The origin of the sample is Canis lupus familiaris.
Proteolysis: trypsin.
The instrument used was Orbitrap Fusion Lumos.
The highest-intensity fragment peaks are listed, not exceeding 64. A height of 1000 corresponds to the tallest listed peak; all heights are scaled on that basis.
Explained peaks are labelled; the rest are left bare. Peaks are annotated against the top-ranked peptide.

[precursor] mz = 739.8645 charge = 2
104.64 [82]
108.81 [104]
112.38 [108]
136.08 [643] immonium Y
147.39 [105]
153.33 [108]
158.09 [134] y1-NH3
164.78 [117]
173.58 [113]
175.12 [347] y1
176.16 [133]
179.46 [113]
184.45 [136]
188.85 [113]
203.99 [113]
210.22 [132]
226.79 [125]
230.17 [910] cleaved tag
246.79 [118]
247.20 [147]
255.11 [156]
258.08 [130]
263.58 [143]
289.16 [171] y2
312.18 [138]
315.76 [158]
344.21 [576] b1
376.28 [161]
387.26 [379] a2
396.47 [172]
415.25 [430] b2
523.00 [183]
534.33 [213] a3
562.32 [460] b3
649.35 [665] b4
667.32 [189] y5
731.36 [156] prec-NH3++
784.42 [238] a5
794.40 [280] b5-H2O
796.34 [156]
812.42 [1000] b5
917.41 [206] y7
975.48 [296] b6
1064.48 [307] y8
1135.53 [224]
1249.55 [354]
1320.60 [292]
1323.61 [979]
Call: (tmt)-NAFSYYQSNR (prob. 99%)
Share of listed intensity explained: 60%
Organism: Canis lupus
Precursor neutral mass: 1477.714 Da